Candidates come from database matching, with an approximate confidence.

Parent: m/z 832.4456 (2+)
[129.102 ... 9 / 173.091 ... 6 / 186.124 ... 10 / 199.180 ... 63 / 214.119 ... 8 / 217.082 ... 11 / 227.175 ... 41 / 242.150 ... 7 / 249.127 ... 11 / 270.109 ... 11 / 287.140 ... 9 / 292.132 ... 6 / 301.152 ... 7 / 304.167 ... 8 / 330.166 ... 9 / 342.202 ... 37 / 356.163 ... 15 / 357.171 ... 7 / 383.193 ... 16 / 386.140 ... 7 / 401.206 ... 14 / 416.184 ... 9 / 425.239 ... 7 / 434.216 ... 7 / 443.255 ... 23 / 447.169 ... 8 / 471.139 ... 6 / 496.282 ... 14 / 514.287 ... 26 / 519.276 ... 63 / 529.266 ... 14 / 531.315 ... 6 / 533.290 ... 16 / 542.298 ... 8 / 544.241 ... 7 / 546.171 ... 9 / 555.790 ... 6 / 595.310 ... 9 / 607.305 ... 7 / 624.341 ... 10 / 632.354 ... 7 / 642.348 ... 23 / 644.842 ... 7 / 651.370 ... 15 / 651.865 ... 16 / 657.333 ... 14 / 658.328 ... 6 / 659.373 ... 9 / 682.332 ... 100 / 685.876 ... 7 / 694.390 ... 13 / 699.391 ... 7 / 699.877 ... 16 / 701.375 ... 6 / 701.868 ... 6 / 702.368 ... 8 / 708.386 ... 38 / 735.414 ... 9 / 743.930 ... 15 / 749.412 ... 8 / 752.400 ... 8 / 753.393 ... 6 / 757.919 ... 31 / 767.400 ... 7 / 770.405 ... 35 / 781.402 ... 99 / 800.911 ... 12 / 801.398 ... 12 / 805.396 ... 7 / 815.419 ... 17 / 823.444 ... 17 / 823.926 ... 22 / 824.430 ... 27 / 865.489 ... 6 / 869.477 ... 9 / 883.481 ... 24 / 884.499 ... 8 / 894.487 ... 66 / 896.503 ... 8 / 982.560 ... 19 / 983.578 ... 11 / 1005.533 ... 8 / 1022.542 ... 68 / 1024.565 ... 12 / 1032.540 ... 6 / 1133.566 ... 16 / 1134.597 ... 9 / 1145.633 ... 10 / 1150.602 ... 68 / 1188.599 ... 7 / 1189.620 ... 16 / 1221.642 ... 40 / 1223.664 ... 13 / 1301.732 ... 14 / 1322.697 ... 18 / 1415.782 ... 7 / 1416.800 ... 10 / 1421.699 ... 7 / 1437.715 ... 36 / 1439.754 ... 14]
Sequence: LLDTAQQIVYRNVM [99%]
Modifications: none | Chemical formula: C73H122N20O22S | Monoisotopic mass: 1662.8763 Da | Precursor mass error: +0.2 ppm | Bonds covered: 12 of 13 | Order taken from the database: none
Matched peaks: 173.091 int(TA), 186.124 int(NV-28), 199.180 a2, 214.119 int(NV), 217.082 int(DT), 227.175 b2, 242.150 int(QI), 249.127 y2, 301.152 int(TAQ), 330.166 int(LDT), 342.202 b3, 401.206 int(LDTA), 425.239 b4-18, 434.216 int(YRN), 443.255 b4, 496.282 b5-18, 514.287 b5, 519.276 y4, 624.341 b6-18, 642.348 b6, 651.370 b11(2+), 682.332 y5, 699.391 b12-18(2+), 699.877 b12-17(2+), 708.386 b12(2+), 749.412 b13-17(2+), 752.400 b7-18, 757.919 b13(2+), 767.400 y13-17(2+), 770.405 b7, 781.402 y6, 823.444 precursor-18(2+), 823.926 precursor-17(2+), 824.430 precursor-17(2+) iso1, 865.489 b8-18, 883.481 b8, 894.487 y7, 982.560 b9, 1005.533 y8-17, 1022.542 y8, 1133.566 y9-17, 1145.633 b10, 1150.602 y9, 1221.642 y10, 1301.732 b11, 1322.697 y11, 1415.782 b12, 1437.715 y12

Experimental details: The sample: run type: standard. Ions fragmented via HCD. The peptides are synthetic standards.